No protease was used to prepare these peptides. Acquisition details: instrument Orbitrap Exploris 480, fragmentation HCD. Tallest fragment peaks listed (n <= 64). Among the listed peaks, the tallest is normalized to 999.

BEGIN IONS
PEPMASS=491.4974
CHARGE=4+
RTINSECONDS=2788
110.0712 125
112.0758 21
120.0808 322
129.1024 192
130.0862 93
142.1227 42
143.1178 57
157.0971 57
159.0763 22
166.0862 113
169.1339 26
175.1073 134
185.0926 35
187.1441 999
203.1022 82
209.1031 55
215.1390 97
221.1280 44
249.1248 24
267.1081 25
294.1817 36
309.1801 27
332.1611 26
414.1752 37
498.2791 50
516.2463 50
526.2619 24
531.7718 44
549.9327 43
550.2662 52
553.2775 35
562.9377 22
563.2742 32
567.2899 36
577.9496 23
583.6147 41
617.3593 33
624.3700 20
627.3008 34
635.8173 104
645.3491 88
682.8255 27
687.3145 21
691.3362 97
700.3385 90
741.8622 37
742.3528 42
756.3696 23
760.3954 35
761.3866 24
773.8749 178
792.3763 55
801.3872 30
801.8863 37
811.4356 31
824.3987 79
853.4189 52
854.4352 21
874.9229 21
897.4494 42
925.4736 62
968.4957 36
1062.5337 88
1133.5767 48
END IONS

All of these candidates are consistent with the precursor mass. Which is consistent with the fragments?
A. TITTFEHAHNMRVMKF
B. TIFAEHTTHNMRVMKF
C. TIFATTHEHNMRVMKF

The answer is TITTFEHAHNMRVMKF, option A. Matched b and y ions per candidate: 17 for A, 10 for B and 10 for C.

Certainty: 99%
What each peak is: 187.1441 = a2+; 120.0808 = Imm-F; 773.8749 = y12++; 175.1073 = int. TT-CO; 110.0712 = Imm-H; 166.0862 = y1+; 635.8173 = y10++; 215.1390 = b2+; 691.3362 = y11-H2O++; 700.3385 = y11++; 1062.5337 = y8+; 203.1022 = int. TT; 824.3987 = y13++; 925.4736 = y7+; 209.1031 = int. HA; 550.2662 = y13+++ 13C; 516.2463 = y12+++; 1133.5767 = y9+; 221.1280 = int. TF-CO; 531.7718 = y8++; 549.9327 = y13+++; 583.6147 = y14+++; 414.1752 = int. FEH; 567.2899 = y9++; 294.1817 = y2+; 185.0926 = int. TT-H2O; 627.3008 = y10-NH3++; 811.4356 = y6+; 267.1081 = int. EH; 249.1248 = int. TF; 874.9229 = y14++
Likely co-fragmented peptide: GRIGNFIVKKPMVLGHEA, 4+, precursor 492.28. Ions: 498.2791 = b5+; 526.2619 = y5+; 645.3491 = b6+; 756.3696 = y7+; 853.4189 = y8+